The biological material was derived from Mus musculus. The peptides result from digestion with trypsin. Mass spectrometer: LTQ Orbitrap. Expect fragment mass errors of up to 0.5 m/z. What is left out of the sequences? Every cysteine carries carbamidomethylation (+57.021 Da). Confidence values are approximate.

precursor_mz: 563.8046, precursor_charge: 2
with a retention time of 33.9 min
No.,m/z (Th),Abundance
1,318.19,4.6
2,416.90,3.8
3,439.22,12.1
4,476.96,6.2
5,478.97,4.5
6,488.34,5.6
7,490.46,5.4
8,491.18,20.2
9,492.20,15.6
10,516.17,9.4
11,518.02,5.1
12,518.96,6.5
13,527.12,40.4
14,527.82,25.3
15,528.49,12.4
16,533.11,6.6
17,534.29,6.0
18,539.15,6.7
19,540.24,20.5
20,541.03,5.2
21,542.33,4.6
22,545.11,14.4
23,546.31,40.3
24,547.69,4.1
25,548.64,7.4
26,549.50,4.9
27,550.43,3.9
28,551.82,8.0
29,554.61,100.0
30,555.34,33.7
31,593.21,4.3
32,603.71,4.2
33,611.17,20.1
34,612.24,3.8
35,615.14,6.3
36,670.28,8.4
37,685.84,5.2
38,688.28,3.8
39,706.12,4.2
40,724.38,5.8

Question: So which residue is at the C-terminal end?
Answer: Arginine, symbol R.

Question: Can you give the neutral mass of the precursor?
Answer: Neutral mass = 2 × (m/z − 1.00728) = 1125.595 Da.

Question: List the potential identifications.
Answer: {"VATMLATGSNR[+6.0201]": "very high"}

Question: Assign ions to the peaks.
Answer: 439.22 -> y4; 516.17 -> b5; 540.24 -> y5; 554.61 -> parent-H2O^2+; 593.21 -> y6-H2O; 611.17 -> y6; 612.24 -> y6 iso1; 670.28 -> b7-H2O; 688.28 -> b7; 724.38 -> y7

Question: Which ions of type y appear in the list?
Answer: y4, y5, y6 and y7.